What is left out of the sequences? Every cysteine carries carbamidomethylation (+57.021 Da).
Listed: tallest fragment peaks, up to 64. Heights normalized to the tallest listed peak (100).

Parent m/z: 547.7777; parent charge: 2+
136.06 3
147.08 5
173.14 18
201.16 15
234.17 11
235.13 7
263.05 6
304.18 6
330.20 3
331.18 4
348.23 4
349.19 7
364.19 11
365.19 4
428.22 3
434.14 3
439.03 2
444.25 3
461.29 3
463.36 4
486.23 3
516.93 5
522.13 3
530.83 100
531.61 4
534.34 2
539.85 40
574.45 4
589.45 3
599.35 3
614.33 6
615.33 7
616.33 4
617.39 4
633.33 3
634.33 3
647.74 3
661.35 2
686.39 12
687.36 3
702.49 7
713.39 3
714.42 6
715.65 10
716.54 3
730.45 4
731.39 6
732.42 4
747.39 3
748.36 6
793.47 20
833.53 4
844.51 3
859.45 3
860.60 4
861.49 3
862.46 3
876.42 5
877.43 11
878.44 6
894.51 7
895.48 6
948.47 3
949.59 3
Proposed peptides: {"TVYVGNLNSQ": "99%"}
Formula: C47H75N13O17
Calculated monoisotopic mass: 1093.5404 Da
Explained intensity: 35%
Bonds covered: 7 of 9
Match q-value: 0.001
Taxon: Homo sapiens
Peptide ends: one end was not made by the enzyme
Order not shown by the fragments: T1-V2, G5-N6
Identified fragments:
147.08 → y(1)
234.17 → y(2)
348.23 → y(3)
461.29 → y(4)
731.39 → y(7)
894.51 → y(8)
201.16 → b(2)
364.19 → b(3)
463.36 → b(4)
634.33 → b(6)
747.39 → b(7)
861.49 → b(8)
948.47 → b(9)
330.20 → y(3)-H2O
331.18 → y(3)-NH3
444.25 → y(4)-NH3
614.33 → y(6)-H2O
615.33 → y(6)-NH3
713.39 → y(7)-H2O
714.42 → y(7)-NH3
876.42 → y(8)-H2O
877.43 → y(8)-NH3
617.39 → b(6)-NH3
730.45 → b(7)-NH3
844.51 → b(8)-NH3
173.14 → a(2)
136.06 → immonium Y
878.44 → y(8)-NH3 13C

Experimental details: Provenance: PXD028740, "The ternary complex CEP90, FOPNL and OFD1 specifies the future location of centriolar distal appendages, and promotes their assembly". The biological source of the sample is Homo sapiens. Sample details: strain: HEK293 Flp-In T-REx; material: centrosome-nucleus complexes; extract: streptavidin pull-down (BioID). Digestion was done with trypsin. Data were collected with CID fragmentation on Orbitrap Fusion. Fragment masses are of low resolution, good to about 0.5 m/z.